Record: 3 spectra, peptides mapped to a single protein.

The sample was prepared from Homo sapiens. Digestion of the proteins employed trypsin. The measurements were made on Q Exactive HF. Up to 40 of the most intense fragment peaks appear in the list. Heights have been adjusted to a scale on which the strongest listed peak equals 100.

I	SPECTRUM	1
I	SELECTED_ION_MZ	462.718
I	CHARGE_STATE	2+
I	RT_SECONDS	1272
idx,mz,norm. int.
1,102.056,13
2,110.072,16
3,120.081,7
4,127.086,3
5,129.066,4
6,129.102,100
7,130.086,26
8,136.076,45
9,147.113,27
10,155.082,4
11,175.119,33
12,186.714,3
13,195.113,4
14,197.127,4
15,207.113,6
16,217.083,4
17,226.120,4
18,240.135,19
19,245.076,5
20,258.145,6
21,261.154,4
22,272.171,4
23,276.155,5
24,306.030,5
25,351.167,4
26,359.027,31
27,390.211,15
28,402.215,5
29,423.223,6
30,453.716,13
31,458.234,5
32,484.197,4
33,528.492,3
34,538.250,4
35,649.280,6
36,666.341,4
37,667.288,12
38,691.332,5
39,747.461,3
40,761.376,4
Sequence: EKEDFEK, probability 0.99
Assigned peaks:
  102.056 a1
  120.081 immonium F
  129.102 y1-H2O
  130.086 y1-NH3
  147.113 y1
  240.135 b2-H2O
  258.145 b2
  276.155 y2
  423.223 y3
  453.716 parent-H2O^2+
  538.250 y4
  649.280 b5
  667.288 y5

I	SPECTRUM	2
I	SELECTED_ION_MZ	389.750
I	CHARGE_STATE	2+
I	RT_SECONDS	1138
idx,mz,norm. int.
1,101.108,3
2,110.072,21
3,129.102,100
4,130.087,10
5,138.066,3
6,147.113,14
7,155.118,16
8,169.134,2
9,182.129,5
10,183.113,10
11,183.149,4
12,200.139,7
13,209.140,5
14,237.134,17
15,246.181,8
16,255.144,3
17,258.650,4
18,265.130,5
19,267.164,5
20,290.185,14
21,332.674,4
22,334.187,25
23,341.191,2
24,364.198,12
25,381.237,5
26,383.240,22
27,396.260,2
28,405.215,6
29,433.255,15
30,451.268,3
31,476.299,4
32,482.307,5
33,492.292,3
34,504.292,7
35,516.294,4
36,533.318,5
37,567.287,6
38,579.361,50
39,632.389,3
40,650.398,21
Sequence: KAPVHVK, probability 0.99
Assigned peaks:
  101.108 a1
  110.072 immonium H
  129.102 y1-H2O
  130.087 y1-NH3
  147.113 y1
  182.129 b2-H2O
  183.113 b2-NH3
  200.139 b2
  209.140 VH-CO internal
  237.134 VH internal
  246.181 y2
  258.650 b5-NH3^2+
  267.164 b5^2+
  290.185 y5^2+
  334.187 PVH internal
  381.237 parent-NH3^2+
  383.240 y3
  396.260 b4
  433.255 PVHV internal
  482.307 y4
  516.294 b5-NH3
  533.318 b5
  579.361 y5
  632.389 b6
  650.398 y6

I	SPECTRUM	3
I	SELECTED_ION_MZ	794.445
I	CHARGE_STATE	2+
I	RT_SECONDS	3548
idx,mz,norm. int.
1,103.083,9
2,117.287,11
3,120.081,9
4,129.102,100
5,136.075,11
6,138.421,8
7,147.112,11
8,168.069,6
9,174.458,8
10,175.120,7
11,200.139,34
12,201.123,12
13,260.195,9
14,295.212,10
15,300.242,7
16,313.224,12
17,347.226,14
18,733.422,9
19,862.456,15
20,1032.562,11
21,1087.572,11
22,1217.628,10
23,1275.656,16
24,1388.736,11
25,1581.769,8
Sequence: AKINEAVEC[+57.0215]LLSLK, probability 0.99
Assigned peaks:
  129.102 y1-H2O
  147.112 y1
  200.139 b2
  201.123 LS internal
  260.195 y2
  295.212 b3-H2O
  313.224 b3
  347.226 y3
  733.422 y6
  862.456 y7
  1032.562 y9
  1275.656 y11
  1388.736 y12

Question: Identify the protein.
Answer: Bifunctional glutamate/proline--tRNA ligase (EPRS1, P07814).